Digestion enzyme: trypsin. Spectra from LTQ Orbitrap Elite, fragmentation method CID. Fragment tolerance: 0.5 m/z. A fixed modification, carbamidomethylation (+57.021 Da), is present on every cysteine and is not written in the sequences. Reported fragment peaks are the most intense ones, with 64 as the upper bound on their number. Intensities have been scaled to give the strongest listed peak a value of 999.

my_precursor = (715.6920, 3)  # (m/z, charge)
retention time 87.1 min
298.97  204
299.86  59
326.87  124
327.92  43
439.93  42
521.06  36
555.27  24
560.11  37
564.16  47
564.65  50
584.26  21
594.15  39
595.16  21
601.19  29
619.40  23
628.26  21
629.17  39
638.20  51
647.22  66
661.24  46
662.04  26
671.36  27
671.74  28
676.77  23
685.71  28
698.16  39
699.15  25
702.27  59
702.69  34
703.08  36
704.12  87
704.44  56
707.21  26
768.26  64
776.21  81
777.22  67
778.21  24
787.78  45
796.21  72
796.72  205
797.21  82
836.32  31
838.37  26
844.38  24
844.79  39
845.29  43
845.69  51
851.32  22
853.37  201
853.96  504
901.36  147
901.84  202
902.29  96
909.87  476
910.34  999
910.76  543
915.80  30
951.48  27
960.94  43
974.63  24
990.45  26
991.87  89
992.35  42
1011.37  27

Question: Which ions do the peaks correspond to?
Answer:
* 560.11 = y5
* 647.22 = y6 +S
* 776.21 = y7 +E
* 564.16 = y10 2+ +HTI
* 796.72 = y14 2+
* 910.34 = y16 2+ +LN
* 991.87 = y17 2+ +Y
* 326.87 = b2 +YY
* 298.97 = a2
* 853.37 = y15 2+ or b7-H2O
* 901.36 = y16-NH3 2+ or y16-H2O 2+

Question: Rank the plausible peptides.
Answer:
1) YYLNGIFFHTIESNGELK	very high

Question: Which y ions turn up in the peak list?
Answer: y5, y6, y7, y10, y14, y16 and y17.

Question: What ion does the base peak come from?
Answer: The peak at m/z 910.34 is assigned to y16 2+, which represents the last 16 residues (LNGIFFHTIESNGELK), charge 2+.

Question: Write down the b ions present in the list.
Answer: b2.